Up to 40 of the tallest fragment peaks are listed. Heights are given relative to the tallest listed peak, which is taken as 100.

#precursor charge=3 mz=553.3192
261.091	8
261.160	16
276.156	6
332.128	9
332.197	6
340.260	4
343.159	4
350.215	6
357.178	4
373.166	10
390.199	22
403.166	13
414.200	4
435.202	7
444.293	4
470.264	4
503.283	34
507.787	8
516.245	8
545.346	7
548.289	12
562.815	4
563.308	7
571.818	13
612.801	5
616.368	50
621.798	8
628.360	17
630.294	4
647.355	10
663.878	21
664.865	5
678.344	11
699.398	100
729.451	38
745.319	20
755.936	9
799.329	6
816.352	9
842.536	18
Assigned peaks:
y6++ 350.215
y9++ 507.787
y10++ 571.818
y11++ 628.360
y12++ 663.878
y13++ 699.398
y14++ 755.936
b2 261.160
b3 332.197
y10-H2O++ 562.815
y10-NH3++ 563.308
Proposed sequence: FLAALQSLDSALRPR - very high, 99%
Modified residues: none | Molecular formula: C74H124N22O21 | Calculated mass: 1656.9311 Da | Explained intensity: 37% | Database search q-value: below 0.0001 | Source protein: Zinc-finger domain-containing protein (BHS09_07470, A0AAE6KR38) | Species: Myxococcus xanthus | Precursor neutral mass: 1656.936 Da
Probably co-isolated: MEAALNDALILINEK [z=3] - b2 261.091, y2 276.156, b3 332.128, y3 390.199, b4 403.166, y4 503.283, b5 516.245, y5 616.368, b6 630.294, y6 729.451, b7 745.319, b8 816.352, y7 842.536

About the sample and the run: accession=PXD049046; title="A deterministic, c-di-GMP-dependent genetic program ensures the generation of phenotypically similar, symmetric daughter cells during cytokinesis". The biological material was derived from Myxococcus xanthus. The sample: material: cells; treatment: biotin 100 µM and cephalexin 35 µg/ml; time: 4 h; medium: 1% CTT liquid medium; extract: streptavidin enrichment of biotinylated proteins, on-bead tryptic digest. The enzyme used for digestion was trypsin. Measured on Orbitrap Exploris 480 (HCD).